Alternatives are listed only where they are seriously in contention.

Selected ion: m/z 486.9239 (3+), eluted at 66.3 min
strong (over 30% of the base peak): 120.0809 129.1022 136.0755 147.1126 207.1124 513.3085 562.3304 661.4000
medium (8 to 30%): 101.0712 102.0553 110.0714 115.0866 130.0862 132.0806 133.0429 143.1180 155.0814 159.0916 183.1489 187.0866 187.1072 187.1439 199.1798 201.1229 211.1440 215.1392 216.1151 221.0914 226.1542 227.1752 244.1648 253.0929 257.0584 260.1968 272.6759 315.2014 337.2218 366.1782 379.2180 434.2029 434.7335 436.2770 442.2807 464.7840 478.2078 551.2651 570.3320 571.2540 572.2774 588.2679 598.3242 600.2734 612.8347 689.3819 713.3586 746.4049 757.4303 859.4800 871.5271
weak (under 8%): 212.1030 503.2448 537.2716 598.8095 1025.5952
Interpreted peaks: 147.1126 (y1+ +K), 244.1648 (y2+ +P), 315.2014 (y3+ +A), 272.6759 (y5++ +TK), 746.4049 (y7+ +SD), 859.4800 (y8+ +I), 612.8347 (y11++ +DHL), 600.2734 (b5+), 713.3586 (b6+ +I), 129.1022 (y1-H2O+), 130.0862 (y1-NH3+), 226.1542 (y2-H2O+), 207.1124 (a2+), 572.2774 (a5+), 366.1782 (int(DHL)), 110.0714 (immonium H), 120.0809 (immonium F)
Assignment: SFDHLISDTKAPK 99%
Calculated mass: 1457.7514 Da; Matched intensity: 39%; Bond coverage: 7 of 12; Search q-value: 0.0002; Measured neutral mass: 1457.750 Da; Order not shown by the fragments: S1-F2, D3-L5, S7-D8, T9-K10

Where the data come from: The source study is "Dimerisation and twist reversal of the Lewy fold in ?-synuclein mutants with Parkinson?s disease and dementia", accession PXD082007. Source organism: Homo sapiens. Sample details: material: brain; extract: sarkosyl-insoluble fraction; method: label-free LC-MS/MS, Q Exactive Plus. Protein digestion was performed with trypsin. Fragmentation type: HCD.